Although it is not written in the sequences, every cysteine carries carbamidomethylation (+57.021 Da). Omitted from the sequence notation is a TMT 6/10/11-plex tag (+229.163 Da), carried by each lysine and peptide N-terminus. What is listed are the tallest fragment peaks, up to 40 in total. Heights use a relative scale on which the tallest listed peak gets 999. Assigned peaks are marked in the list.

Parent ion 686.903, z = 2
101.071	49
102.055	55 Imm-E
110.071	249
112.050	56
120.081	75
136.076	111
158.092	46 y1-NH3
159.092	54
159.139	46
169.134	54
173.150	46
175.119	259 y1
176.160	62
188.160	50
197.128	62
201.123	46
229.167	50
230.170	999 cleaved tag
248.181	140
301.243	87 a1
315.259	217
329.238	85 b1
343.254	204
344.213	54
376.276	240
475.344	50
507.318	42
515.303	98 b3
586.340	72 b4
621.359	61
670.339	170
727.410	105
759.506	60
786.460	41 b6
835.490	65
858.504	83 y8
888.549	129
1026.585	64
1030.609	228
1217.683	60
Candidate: VADALSLAVER (confidence 0.99)
PTMs: only the fixed ones | Formula: C57[13C]4H106N15[15N]O19 | Theoretical neutral mass: 1371.7925 Da | Intensity explained: 39% | Backbone bonds with an ion: 5 of 10 | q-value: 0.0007 | Protein match: Hemoglobin subunit theta-1 (HBQ1, P09105) | Residues: 63-73 | Precursor neutral mass: 1371.791 Da

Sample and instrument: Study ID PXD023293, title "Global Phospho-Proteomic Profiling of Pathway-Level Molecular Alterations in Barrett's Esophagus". organism=Homo sapiens. The sample: material: esophageal biopsy; multiplexed: Barrett's esophagus, paired adjacent normal and non-Barrett's control biopsies. Protease: trypsin. Spectra from Q Exactive HF-X. These are deconvoluted peaks, so an ion of higher charge, the precursor included, can appear at its 1+ m/z.